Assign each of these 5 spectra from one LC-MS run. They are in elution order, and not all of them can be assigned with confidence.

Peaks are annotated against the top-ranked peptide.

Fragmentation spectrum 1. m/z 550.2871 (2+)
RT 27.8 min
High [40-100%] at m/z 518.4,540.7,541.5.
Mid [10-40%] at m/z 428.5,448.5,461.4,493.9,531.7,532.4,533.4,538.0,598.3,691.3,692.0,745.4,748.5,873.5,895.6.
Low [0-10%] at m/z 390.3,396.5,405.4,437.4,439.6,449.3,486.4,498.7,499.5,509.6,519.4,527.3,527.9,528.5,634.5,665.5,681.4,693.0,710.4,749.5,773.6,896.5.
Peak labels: 428.5 = y7-18^2; 493.9 = y8^2; 598.3 = y5; 745.4 = y6; 873.5 = y7; 461.4 = y4; 437.4 = y7^2; 390.3 = y3; 710.4 = b6
Proposed sequence: ILQM(ox)HANTR (prob. 0.99)
Mods: oxidation on M4
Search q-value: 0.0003
Measured neutral mass: 1098.560 Da
Residues whose order the peaks leave open: N7-R9

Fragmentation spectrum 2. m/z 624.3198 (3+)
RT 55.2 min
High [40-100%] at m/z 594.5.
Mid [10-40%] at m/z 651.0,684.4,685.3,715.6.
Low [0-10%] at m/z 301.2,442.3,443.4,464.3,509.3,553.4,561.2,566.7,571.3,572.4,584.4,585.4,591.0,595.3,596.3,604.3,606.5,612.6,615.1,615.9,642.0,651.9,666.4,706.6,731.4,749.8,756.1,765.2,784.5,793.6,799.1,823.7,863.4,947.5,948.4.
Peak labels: 594.5 = y10^2; 684.4 = b7; 651.0 = y11^2; 715.6 = y12^2; 685.3 = b7 13C; 571.3 = b6; 793.6 = y14^2; 584.4 = y5; 442.3 = b5; 784.5 = y14-18^2; 666.4 = b7-18; 642.0 = y11-18^2; 765.2 = y13^2; 572.4 = b6 13C; 443.4 = b5 13C
Proposed sequence: GDLGVEIPTEEM(ox)PIVQK (prob. 0.90)
Mods: oxidation on M12
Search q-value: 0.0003
Measured neutral mass: 1869.938 Da
Residues whose order the peaks leave open: G1-L3, P8-M12, P13-K17

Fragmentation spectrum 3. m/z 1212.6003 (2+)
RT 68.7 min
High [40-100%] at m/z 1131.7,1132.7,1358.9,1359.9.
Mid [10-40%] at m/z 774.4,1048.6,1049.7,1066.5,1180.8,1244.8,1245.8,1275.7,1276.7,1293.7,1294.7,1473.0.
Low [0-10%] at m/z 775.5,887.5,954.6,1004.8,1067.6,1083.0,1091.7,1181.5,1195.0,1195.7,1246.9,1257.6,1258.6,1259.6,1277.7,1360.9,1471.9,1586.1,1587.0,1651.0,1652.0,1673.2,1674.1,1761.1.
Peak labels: 1131.7 = y11; 1132.7 = y11 13C; 1358.9 = y13; 1359.9 = y13 13C; 1275.7 = b12-18; 774.4 = y8; 1048.6 = b10-18; 1244.8 = y12; 1294.7 = b12 13C; 1293.7 = b12; 1066.5 = b10; 1245.8 = y12 13C; 1049.7 = b10-18 13C; 1471.9 = y14; 1586.1 = y15; 887.5 = y9; 775.5 = y8 13C; 1067.6 = b10 13C; 1091.7 = y21^2; 1651.0 = b15; 1004.8 = y19^2
Proposed sequence: ELSSTM(ox)SSNINLPFITATAEGPK (prob. 0.90)
Mods: oxidation on M6
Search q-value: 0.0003
Measured neutral mass: 2423.186 Da
Residues whose order the peaks leave open: E1-L2, T5-S8, P13-F14, T16-K23

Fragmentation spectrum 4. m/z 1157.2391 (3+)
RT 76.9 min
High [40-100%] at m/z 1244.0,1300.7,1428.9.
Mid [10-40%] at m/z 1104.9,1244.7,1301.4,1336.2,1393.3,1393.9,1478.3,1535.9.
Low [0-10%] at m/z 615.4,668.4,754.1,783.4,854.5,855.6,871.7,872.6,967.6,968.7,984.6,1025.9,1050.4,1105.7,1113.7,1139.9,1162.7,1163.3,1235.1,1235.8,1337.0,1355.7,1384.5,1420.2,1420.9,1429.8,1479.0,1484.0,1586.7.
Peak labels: 1244.0 = y24^2; 1244.7 = b12-18; 1336.2 = y26^2; 1104.9 = y22^2; 1535.9 = b15; 1235.1 = y24-18^2; 1025.9 = y20^2; 871.7 = b9; 984.6 = b10; 967.6 = b10-17; 783.4 = b8-17; 1420.9 = b14; 854.5 = b9-17; 872.6 = b9 13C; 615.4 = b6; 968.7 = b10-17 13C; 754.1 = y15^2
Proposed sequence: AEVTDVANAIYDGTDAIMLSGETAAGKYPVEAVK (prob. 0.90)
Mods: none
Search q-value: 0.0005
Measured neutral mass: 3468.695 Da
Residues whose order the peaks leave open: A1-V6, A7-N8, Y11-D12, G13-T14, A16-L19, S20-K34

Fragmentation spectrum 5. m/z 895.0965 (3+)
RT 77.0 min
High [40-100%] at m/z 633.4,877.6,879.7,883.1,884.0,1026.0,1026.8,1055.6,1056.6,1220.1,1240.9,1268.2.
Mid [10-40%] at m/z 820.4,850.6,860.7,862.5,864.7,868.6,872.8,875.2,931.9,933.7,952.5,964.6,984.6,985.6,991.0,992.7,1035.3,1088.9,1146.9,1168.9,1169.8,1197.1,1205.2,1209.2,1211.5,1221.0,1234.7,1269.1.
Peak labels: 1240.9 = b25^2; 633.4 = y7; 1026.0 = b20^2; 860.7 = b17^2; 1169.8 = b23^2; 984.6 = b10; 850.6 = y17^2; 1035.3 = y21^2; 1205.2 = b24^2; 964.6 = y10; 933.7 = y19-18^2
Proposed sequence: AEVTDVANAIYDGTDAIMLSGETAAGK (prob. 0.60)
Measured neutral mass: 2682.268 Da

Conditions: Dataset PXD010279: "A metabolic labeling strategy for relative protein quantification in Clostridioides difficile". Species of origin: Clostridioides difficile 630. Sample details: strain: 630Δerm; material: cells; extract: cytosolic protein fraction; medium: brain heart infusion (BHI) complex medium; time: late exponential phase; internal standard: 15N-labelled cells grown on 15N-CDCM. The proteins were cleaved with trypsin. The measurements used LTQ Orbitrap Velos as the mass spectrometer and CID for fragmentation. MS2 resolution: low (0.5 m/z tolerance).